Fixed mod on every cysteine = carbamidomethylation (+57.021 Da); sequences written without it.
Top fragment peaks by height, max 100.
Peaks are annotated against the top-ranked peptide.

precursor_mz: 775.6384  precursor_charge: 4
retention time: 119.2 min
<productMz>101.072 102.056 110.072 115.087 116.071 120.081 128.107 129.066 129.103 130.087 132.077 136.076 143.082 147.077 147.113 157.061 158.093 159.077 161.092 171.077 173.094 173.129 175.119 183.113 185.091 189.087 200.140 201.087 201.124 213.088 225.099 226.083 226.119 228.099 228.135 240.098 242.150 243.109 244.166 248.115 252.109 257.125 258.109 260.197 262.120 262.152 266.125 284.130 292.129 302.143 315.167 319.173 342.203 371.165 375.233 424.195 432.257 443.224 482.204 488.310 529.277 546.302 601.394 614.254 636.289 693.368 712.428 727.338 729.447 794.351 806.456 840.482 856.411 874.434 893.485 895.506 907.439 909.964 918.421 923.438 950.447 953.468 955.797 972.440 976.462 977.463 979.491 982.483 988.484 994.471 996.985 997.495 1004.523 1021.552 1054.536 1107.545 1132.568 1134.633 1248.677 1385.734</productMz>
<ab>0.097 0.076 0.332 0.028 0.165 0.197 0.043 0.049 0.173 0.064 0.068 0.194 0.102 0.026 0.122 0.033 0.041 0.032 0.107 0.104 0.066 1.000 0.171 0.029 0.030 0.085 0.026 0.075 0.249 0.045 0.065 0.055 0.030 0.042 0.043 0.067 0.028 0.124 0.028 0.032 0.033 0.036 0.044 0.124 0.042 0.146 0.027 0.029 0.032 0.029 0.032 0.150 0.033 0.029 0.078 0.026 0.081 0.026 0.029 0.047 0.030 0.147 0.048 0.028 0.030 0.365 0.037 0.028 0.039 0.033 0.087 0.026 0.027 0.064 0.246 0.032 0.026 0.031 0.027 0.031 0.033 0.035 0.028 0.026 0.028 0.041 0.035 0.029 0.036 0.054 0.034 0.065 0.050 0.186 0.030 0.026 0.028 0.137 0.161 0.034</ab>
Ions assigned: 101.072 is imm(Q), 110.072 is imm(H), 120.081 is imm(F), 129.066 is internal-GA, 158.093 is y1-NH3, 159.077 is internal-SA, 161.092 is internal-ST-CO, 171.077 is internal-ST-H2O, 173.129 is a2, 175.119 is y1, 183.113 is b2-H2O, 189.087 is internal-ST, 200.140 is internal-LN-CO, 201.124 is b2, 225.099 is internal-HS, 228.135 is internal-LN, 242.150 is internal-LQ, 243.109 is internal-NQ, 252.109 is internal-HN, 257.125 is internal-QQ, 262.120 is internal-FN, 262.152 is y2, 266.125 is internal-GAH, 302.143 is y3-NH3, 315.167 is b3, 319.173 is y3, 371.165 is internal-NQQ, 432.257 is y4, 443.224 is b4, 529.277 is y5-NH3, 546.302 is y5, 693.368 is y6, 806.456 is y7, 874.434 is y16++, 893.485 is y8, 909.964 is y17++, 923.438 is b9, 953.468 is y18++, 976.462 is b10-H2O, 988.484 is y19-NH3++, 994.471 is b10, 996.985 is y19++, 997.495 is y19++ M+1, 1004.523 is y9-NH3, 1021.552 is y9, 1107.545 is b11, 1132.568 is y22++, 1134.633 is y10, 1248.677 is y11, 1385.734 is y12
Best candidate: SLNQQGAHSALSSASTSSHNLQSIFNIGSR - 99%
Molecular formula: C128H207N43O47; Calculated monoisotopic mass: 3098.5130 Da; Error: +3.7 ppm; Backbone bonds with an ion: 22 of 29; Organism: Homo sapiens; Measured neutral mass: 3098.524 Da; Order not fixed by the main ion series: S1-L2, Q5-H8, S15-S18

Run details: Source organism: Homo sapiens. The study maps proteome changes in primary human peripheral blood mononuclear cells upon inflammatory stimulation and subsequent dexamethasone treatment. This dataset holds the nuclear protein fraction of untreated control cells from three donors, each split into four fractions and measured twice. The sample: material: peripheral blood mononuclear cells; treatment: untreated control; extract: nuclear proteins; method: Q Exactive LC-MS/MS. Precursors were fragmented using HCD.